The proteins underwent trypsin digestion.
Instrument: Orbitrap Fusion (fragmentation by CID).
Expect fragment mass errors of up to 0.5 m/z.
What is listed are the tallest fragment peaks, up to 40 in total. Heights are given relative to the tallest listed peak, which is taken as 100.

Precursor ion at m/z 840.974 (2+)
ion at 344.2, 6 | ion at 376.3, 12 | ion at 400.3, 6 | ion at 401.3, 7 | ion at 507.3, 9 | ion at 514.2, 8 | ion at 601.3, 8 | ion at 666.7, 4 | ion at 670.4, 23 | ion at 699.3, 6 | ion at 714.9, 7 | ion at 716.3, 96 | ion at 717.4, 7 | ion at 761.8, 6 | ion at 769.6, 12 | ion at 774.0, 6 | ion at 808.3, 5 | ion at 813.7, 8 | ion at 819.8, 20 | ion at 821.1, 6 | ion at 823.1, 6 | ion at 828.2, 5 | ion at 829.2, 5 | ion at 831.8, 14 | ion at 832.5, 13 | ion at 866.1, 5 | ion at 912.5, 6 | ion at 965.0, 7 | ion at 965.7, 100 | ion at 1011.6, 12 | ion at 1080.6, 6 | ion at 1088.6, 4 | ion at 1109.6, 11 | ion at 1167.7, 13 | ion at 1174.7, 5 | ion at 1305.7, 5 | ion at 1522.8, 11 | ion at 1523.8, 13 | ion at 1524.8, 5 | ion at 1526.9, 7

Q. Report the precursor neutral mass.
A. 1679.933 Da, i.e. (m/z − 1.00728) × 2.

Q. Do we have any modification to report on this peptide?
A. Yes, list a TMT 6/10/11-plex tag on the N-terminus and a TMT 6/10/11-plex tag on K11.

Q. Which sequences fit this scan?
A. {"(+229.16)-NGLSDPVVYMK(+229.16)": "almost certain"}

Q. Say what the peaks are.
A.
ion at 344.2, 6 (b(1)) | ion at 376.3, 12 (y(1)) | ion at 400.3, 6 (unknown) | ion at 401.3, 7 (b(2)) | ion at 507.3, 9 (y(2)) | ion at 514.2, 8 (b(3)) | ion at 601.3, 8 (b(4)) | ion at 666.7, 4 (unknown) | ion at 670.4, 23 (y(3)) | ion at 699.3, 6 (b(5)-NH3) | ion at 714.9, 7 (unknown) | ion at 716.3, 96 (b(5)) | ion at 717.4, 7 (b(5) 13C) | ion at 761.8, 6 (unknown) | ion at 769.6, 12 (y(4)) | ion at 774.0, 6 (unknown) | ion at 808.3, 5 (unknown) | ion at 813.7, 8 (b(6)) | ion at 819.8, 20 (unknown) | ion at 821.1, 6 (unknown) | ion at 823.1, 6 (unknown) | ion at 828.2, 5 (unknown) | ion at 829.2, 5 (unknown) | ion at 831.8, 14 (precursor-H2O 2+) | ion at 832.5, 13 (unknown) | ion at 866.1, 5 (unknown) | ion at 912.5, 6 (b(7)) | ion at 965.0, 7 (unknown) | ion at 965.7, 100 (y(6)) | ion at 1011.6, 12 (b(8)) | ion at 1080.6, 6 (y(7)) | ion at 1088.6, 4 (unknown) | ion at 1109.6, 11 (unknown) | ion at 1167.7, 13 (y(8)) | ion at 1174.7, 5 (b(9)) | ion at 1305.7, 5 (b(10)) | ion at 1522.8, 11 (unknown) | ion at 1523.8, 13 (unknown) | ion at 1524.8, 5 (unknown) | ion at 1526.9, 7 (unknown)

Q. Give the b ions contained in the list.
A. b1, b2, b3, b4, b5, b6, b7, b8, b9 and b10.

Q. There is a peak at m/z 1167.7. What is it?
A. Peak at m/z 1167.7, assigned y(8): the last 8 residues (SDPVVYMK), charge 1+.